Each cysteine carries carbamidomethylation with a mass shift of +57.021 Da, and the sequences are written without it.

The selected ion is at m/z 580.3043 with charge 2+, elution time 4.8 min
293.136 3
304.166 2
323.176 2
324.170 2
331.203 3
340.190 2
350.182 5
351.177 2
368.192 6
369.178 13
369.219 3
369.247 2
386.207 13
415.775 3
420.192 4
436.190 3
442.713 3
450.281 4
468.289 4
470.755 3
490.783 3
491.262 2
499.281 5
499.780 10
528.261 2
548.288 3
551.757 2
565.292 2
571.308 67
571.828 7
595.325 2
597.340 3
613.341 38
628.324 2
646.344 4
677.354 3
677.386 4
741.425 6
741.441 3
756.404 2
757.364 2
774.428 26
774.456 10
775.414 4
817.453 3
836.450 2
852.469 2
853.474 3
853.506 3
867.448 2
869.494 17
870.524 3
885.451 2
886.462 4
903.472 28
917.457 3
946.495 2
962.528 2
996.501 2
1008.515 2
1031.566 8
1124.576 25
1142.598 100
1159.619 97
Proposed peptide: QKEPLKECK (confidence 90%)
PTMs: only the fixed ones
Error: -10.9 ppm
Share of listed intensity explained: 46%
Bonds covered: 5 of 8
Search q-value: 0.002
Precursor neutral mass: 1158.594 Da
Stretches of unproven order: P4-K6, C8-K9
Identified fragments:
internal EPL	340.190
b3-H2O+	368.192
b3-NH3+	369.178
b3+	386.207
y3+	436.190
internal KEPL	468.289
prec-H2O++	571.308
y6-H2O+	756.404
y6+	774.428
b7-NH3+	836.450
b7+	853.474
y7-H2O+	885.451
y7+	903.472
b8-NH3+	996.501
y8+	1031.566
prec+	1159.619

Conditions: Organism of origin: Arabidopsis thaliana. Experimental condition: material: seedlings; time: 10 days; extract: anti-GFP immunoprecipitation. Peptides were produced with trypsin as the protease. MS2 spectra: CID, acquired on timsTOF Pro.